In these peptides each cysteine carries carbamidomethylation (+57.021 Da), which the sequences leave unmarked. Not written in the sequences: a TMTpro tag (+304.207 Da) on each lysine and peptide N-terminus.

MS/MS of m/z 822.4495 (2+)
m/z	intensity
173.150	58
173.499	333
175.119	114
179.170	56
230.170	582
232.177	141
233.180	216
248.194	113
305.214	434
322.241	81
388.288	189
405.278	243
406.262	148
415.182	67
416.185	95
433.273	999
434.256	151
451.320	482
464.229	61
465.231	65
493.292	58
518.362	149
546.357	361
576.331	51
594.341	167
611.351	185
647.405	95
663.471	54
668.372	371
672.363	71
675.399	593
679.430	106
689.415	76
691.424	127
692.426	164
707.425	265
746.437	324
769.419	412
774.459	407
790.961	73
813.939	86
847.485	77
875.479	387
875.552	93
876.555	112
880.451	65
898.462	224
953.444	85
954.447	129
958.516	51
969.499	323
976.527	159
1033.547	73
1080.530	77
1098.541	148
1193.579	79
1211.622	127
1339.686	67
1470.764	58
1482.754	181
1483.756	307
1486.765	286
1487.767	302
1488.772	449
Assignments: y1+ at 451.320, y2+ at 611.351, y3+ at 668.372, y4+ at 769.419, y5+ at 898.462, y6+ at 969.499, y7+ at 1098.541, y8+ at 1211.622, b1+ at 433.273, b2+ at 546.357, b3+ at 675.399, b4+ at 746.437, b5+ at 875.479, b6+ at 976.527, b7+ at 1033.547, b8+ at 1193.579, y5-H2O+ at 880.451, y7-H2O+ at 1080.530, b6-H2O+ at 958.516, a1+ at 405.278, a2+ at 518.362, a3+ at 647.405, a5+ at 847.485, precursor-NH3++ at 813.939, intact tag at 305.214
Candidate: QLEAETGCK (99%)
Molecular formula: C57[13C]14H120N14[15N]4O23S | Theoretical neutral mass: 1642.8846 Da | Error: -0.1 ppm | Intensity explained: 51% | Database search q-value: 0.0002 | Observed mass: 1642.884 Da

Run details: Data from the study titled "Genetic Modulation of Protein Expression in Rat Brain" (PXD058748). The sample analysed here came from Rattus norvegicus. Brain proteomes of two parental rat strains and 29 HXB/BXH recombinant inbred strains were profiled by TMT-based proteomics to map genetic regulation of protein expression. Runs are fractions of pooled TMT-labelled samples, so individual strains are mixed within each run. The proteins had been digested by trypsin. Which instrument and fragmentation? Orbitrap Fusion and HCD.